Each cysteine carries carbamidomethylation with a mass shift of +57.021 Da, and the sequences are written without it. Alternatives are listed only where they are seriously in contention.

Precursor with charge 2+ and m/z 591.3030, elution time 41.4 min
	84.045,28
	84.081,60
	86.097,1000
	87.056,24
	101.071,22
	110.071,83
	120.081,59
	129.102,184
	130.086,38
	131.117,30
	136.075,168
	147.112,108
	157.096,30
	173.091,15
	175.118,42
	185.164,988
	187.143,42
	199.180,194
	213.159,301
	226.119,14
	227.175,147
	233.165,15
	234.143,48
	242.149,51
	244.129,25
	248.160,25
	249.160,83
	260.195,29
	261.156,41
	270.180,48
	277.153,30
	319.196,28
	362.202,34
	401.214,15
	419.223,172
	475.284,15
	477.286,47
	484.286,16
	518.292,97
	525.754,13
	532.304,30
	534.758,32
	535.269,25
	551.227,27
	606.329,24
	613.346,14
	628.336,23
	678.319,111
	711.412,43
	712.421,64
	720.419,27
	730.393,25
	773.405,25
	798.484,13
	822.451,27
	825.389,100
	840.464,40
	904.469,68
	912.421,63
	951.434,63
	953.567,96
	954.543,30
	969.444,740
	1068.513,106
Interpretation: IVGSFCVGTNK
Est. probability: 0.99
Bond coverage: 10 of 10 | Protein match: Acetyl-CoA hydrolase (A0A7M7QU47) | Residues: 307-317 | Protein's organism: Nasonia vitripennis | Stretches of unproven order: none
Assigned peaks: imm. L/I 86.097, a2 185.164, y9 969.444, b2 213.159, y1-H2O 129.102, y4 419.223, y6 678.319, y1 147.112, y10 1068.513, y7 825.389, y5 518.292, y9-H2O 951.434, y8 912.421, imm. K-NH3 84.081, imm. F 120.081, b3 270.180, y2 261.156, y1-NH3 130.086, y3 362.202, y10²⁺ 534.758, int(VG) 157.096, y2-NH3 244.129, imm. N 87.056, y4-H2O 401.214, y10-H2O²⁺ 525.754

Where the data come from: Sampled organism(s): Nasonia vitripennis. Enzyme: trypsin. Mass spectrometer: Q Exactive HF.